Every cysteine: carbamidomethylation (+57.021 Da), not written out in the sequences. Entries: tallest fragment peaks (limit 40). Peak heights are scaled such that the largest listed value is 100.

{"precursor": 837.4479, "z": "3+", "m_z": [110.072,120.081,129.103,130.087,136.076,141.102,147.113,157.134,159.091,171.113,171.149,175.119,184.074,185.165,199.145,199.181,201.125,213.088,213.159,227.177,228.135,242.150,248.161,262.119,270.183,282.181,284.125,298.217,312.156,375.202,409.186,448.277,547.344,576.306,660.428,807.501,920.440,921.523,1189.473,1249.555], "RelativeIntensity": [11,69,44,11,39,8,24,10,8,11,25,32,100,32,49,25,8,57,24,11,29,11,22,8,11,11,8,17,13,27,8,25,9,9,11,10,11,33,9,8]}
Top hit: LNFFEEVSAPDVAAVNFLVSLTK
Est. probability: 0.90
Calculated monoisotopic mass: 2509.3104 Da | Bonds covered: 8 of 22 | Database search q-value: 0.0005 | Protein: Nonsense-mediated mRNA decay protein (NCU01939, Q7SDN4) | Protein positions: 386-408 | Protein's organism: Neurospora crassa | Order not fixed by the main ion series: L1-N2, F4-N16, S20-L21
Peak assignments:
147.113 → y1+
248.161 → y2+
448.277 → y4+
547.344 → y5+
660.428 → y6+
807.501 → y7+
228.135 → b2+
375.202 → b3+
129.103 → y1-H2O+
130.087 → y1-NH3+
242.150 → VAA internal
284.125 → APD internal
312.156 → PDV internal
409.186 → NFF internal
120.081 → imm(F)

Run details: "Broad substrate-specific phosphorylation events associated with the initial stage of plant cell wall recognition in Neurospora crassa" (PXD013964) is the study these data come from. Species of origin: Neurospora crassa. Experimental condition: strain: FGSC 2489; genotype: wild type; medium: Vogel's salts, pre-grown on 2% sucrose; treatment: D-galacturonic acid + L-rhamnose; dose: 1 mM each; time: 2 minute. The peptides come from proteins digested with trypsin. Instrument of acquisition: Q Exactive.